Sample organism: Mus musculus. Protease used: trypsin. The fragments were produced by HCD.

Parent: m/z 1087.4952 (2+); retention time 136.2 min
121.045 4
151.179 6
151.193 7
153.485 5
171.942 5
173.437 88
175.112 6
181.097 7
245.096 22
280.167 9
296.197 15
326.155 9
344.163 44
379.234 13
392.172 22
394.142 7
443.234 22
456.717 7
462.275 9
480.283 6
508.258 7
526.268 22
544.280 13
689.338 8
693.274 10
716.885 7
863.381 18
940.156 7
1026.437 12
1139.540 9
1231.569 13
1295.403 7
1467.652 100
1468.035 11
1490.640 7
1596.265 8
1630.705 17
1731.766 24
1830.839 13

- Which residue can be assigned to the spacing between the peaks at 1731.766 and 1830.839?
  For a gap of 99.073, the match is valine (V), with residue mass 99.068.

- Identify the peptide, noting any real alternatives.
  M[Oxidation]PVVTYPC[Carbamidomethyl]ALYGLWDC[Carbamidomethyl]GR - very high

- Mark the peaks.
  392.172 is y3; 693.274 is y5; 863.381 is y7; 1026.437 is y8; 1139.540 is y9; 1467.652 is y12; 1630.705 is y13; 1731.766 is y14; 1830.839 is y15; 245.096 is b2; 344.163 is b3; 443.234 is b4; 544.280 is b5; 181.097 is b2-CH4SO; 280.167 is b3-CH4SO; 326.155 is b3-H2O; 379.234 is b4-CH4SO; 480.283 is b5-CH4SO; 526.268 is b5-H2O; 689.338 is b6-H2O; 296.197 is int. PVV

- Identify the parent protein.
  Tudor domain-containing protein 6 (Tdrd6, P61407), residues 368 to 385.